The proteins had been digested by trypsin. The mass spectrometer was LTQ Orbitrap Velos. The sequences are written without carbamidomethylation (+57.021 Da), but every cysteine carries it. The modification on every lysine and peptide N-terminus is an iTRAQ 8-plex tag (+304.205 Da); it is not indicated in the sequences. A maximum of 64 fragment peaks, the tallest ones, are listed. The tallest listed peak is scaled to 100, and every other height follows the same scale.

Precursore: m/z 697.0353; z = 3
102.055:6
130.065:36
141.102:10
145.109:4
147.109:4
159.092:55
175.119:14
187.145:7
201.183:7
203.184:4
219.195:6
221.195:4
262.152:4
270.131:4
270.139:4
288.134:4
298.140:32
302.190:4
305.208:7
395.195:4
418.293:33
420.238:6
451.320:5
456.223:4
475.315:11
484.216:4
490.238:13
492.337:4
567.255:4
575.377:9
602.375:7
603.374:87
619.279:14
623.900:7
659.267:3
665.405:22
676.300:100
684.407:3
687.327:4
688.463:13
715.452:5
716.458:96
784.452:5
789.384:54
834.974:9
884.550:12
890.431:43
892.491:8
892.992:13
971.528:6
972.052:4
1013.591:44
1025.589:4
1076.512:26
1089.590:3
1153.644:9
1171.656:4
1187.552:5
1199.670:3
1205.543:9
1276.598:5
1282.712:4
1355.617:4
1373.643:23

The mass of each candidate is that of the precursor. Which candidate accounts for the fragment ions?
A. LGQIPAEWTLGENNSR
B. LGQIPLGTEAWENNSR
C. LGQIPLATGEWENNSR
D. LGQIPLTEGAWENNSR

LGQIPAEWTLGENNSR, option A. Matched fragment ions of the b and y series: 20 for A, 11 for B, 11 for C and 11 for D.

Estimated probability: 99%
Identified fragments:
175.12,y1+
262.15,y2+
490.24,y4+
619.28,y5+
676.30,y6+
789.38,y7+
395.20,y7++
890.43,y8+
1076.51,y9+
1205.54,y10+
1276.60,y11+
1373.64,y12+
687.33,y12++
418.29,b1+
475.32,b2+
603.37,b3+
716.46,b4+
884.55,b6+
1013.59,b7+
1199.67,b8+
659.27,y6-NH3+
1187.55,y10-H2O+
1282.71,b9-H2O+
575.38,a3+
688.46,a4+
288.13,internal WT
298.14,internal PAE
484.22,internal PAEW
102.06,imm E
159.09,imm W